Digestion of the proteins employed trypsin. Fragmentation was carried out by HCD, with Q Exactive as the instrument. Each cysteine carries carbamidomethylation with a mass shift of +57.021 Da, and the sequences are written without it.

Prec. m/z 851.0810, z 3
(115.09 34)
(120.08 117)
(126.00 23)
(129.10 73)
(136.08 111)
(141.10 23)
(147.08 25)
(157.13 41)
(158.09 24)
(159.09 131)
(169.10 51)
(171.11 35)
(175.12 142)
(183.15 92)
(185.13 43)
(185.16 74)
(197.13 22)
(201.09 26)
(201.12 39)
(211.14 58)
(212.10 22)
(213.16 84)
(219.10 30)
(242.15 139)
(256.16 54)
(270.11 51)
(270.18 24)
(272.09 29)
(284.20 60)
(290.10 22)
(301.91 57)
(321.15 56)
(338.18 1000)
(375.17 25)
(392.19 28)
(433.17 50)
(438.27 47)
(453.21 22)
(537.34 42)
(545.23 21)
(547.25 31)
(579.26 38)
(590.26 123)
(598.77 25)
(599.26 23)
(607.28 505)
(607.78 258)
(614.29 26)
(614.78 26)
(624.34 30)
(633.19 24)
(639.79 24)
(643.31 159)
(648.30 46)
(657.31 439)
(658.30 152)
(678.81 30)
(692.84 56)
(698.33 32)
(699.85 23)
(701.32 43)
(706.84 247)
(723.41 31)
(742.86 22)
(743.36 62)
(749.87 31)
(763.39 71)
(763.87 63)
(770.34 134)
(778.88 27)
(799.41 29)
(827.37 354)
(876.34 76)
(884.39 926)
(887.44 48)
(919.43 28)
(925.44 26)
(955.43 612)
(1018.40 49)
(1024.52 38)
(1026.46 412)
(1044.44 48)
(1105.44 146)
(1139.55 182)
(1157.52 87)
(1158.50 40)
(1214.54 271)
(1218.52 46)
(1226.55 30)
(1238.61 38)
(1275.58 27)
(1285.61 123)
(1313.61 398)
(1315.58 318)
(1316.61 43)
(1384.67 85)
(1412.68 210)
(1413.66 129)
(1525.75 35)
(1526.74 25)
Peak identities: 175.12 y1; 338.18 y2; 453.21 y3; 607.28 y5; 770.34 y6; 827.37 y7; 884.39 y8; 955.43 y9; 1026.46 y10; 1139.55 y11; 1238.61 y12; 290.10 b3; 876.34 b7; 1044.44 b9; 1157.52 b10; 579.26 b10++; 1214.54 b11; 607.78 b11++; 1313.61 b12; 657.31 b12++; 1412.68 b13; 706.84 b13++; 1525.75 b14; 763.39 b14++; 158.09 y1-NH3; 321.15 y2-NH3; 590.26 y5-NH3; 272.09 b3-H2O; 598.77 b11-H2O++; 599.26 b11-NH3++; 648.30 b12-H2O++; 698.33 b13-NH3++; 147.08 a2; 1285.61 a12; 141.10 internal-PA-CO; 157.13 internal-AL-CO; 169.10 internal-PA; 171.11 internal-LG; 185.13 internal-AL; 185.16 internal-VL-CO; 213.16 internal-VL; 242.15 internal-ALG; 256.16 internal-GVV; 270.11 internal-PGD; 270.18 internal-LGV; 284.20 internal-VLA; 375.17 internal-GGYP; 433.17 internal-YPGD; 438.27 internal-PALGV; 537.34 internal-PALGVV; 136.08 immonium Y; 159.09 immonium W
Matches: {"SSDWDERPALGVVLAAGGYPGDYR": "99%"}
Mods: none
Mass error: +2.8 ppm
Matched intensity: 76%
Measured neutral mass: 2550.221 Da